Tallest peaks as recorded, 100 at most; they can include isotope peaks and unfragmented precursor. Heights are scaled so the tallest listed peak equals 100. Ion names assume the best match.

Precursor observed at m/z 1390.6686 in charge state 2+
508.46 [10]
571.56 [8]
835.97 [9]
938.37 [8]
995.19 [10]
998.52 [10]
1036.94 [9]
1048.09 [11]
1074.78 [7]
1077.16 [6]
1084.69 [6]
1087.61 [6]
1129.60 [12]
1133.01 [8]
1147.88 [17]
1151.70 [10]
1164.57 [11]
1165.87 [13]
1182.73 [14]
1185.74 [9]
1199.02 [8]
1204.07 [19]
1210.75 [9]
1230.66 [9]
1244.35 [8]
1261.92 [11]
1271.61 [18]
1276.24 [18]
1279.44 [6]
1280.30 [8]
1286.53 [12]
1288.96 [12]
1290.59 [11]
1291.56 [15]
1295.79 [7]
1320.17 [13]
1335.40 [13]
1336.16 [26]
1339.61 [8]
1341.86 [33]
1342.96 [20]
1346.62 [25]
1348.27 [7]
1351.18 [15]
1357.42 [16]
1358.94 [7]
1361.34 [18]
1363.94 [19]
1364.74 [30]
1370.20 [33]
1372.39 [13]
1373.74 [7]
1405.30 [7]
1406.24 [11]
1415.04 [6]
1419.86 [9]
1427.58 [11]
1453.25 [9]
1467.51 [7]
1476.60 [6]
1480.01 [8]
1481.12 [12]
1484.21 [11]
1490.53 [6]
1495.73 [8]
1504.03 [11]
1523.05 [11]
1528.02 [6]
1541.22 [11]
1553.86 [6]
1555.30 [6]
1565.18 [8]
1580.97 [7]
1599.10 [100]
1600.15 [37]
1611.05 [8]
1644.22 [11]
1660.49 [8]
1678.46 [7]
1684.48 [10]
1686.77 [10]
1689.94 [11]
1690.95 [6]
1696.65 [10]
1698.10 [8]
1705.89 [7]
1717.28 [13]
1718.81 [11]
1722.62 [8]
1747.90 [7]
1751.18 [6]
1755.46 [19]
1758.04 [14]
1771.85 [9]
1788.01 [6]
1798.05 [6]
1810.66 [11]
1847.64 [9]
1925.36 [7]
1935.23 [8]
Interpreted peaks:
y4	508.46
y12	1210.75
y13	1373.74
y15	1599.10
y16	1698.10
b12	1182.73
b13	1279.44
y15-18	1580.97
y21-18(2+)	1084.69
b12-18	1164.57
b15-17	1553.86
a10	998.52
y15 isotope	1600.15
ID: GTYDSAIGNFGVPQYGGTMVGTVTYPK (90%)
PTMs: none
Elemental formula: C125H186N30O40S
Calculated monoisotopic mass: 2779.3163 Da
Precursor mass error: +2.3 ppm
Matched intensity: 19%
Backbone bonds with an ion: 6 of 26
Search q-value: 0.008
Neutral mass: 2779.323 Da

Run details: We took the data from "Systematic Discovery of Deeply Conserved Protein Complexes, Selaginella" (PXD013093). Sample origin: Selaginella moellendorffii. Recorded for this sample: run type: fraction series; material: green tissue; extract: native protein extract, size exclusion chromatography; fraction: SEC fraction 06. Protease used: trypsin. These spectra were measured on Orbitrap Fusion Lumos. MS2 resolution: low (0.5 m/z tolerance).